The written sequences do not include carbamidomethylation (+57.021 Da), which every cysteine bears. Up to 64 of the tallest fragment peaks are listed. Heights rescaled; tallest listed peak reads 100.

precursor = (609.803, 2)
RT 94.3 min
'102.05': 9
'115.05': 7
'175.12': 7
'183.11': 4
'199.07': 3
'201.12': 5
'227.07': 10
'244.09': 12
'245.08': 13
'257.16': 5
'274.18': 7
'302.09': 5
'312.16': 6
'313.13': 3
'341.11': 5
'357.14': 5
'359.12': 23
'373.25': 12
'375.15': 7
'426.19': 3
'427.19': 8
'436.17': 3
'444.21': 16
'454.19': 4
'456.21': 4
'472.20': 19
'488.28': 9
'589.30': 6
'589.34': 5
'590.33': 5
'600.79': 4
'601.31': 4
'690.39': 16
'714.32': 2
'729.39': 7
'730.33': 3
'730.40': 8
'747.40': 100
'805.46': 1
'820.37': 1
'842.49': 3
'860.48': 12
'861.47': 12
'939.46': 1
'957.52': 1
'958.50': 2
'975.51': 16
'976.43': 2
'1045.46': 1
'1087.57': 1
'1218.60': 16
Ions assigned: 102.05 Imm-E | 115.05 b2 | 175.12 y1 | 227.07 internal ED-H2O | 244.09 b3 | 245.08 internal ED | 257.16 y2-NH3 | 274.18 y2 | 302.09 internal GED | 341.11 b4-H2O | 359.12 b4 | 373.25 y3 | 375.15 internal GTTD | 444.21 a5 | 454.19 b5-H2O | 472.20 b5 | 488.28 y4 | 600.79 parent-H2O++ | 729.39 y7-H2O | 747.40 y7 | 860.48 y8 | 958.50 y9-NH3 | 975.51 y9
Possible peptides: {"GGEDIGTTDVVR": "very strong"}
Monoisotopic mass: 1217.5888 Da
Stretches of unproven order: G6-T8

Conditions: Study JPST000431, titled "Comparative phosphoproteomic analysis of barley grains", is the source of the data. Sample conditions: organism: Hordeum vulgare; material: seed embryo; extract: phosphopeptide enrichment (HAMMOC). The digest was prepared with trypsin. Instrument | TripleTOF 5600.